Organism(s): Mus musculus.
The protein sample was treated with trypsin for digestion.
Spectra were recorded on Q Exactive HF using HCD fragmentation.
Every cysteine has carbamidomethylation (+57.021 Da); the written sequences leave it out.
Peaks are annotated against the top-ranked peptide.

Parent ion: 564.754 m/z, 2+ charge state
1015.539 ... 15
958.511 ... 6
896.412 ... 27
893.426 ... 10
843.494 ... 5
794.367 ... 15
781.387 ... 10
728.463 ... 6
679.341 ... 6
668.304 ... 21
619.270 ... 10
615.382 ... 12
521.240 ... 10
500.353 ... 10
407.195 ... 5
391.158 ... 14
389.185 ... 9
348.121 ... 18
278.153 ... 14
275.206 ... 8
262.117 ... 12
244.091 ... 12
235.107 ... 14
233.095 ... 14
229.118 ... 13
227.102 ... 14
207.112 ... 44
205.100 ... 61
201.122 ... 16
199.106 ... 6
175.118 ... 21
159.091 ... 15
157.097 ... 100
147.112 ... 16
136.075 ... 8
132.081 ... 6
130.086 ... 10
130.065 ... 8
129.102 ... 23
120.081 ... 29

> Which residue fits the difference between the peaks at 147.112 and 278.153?
The two peaks differ by 131.041; this matches methionine (M), residue mass 131.040.

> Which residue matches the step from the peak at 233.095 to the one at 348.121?
They sit 115.026 apart, and that matches aspartate (D) (residue mass 115.027).

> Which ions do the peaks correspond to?
147.112 y1, 278.153 y2, 407.195 y3, 521.240 y4, 668.304 y5, 781.387 y6, 896.412 y7, 233.095 b2, 348.121 b3, 129.102 y1-H2O, 130.086 y1-NH3, 389.185 y3-H2O, 205.100 a2, 391.158 internal-FNE, 120.081 imm F

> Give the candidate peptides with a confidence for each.
TMDIFNEMK, confident

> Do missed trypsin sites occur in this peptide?
It has none.

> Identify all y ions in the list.
y1, y2, y3, y4, y5, y6 and y7.

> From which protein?
Reticulon-4 (Rtn4, Q99P72), residues 348 to 356.

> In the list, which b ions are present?
b2 and b3.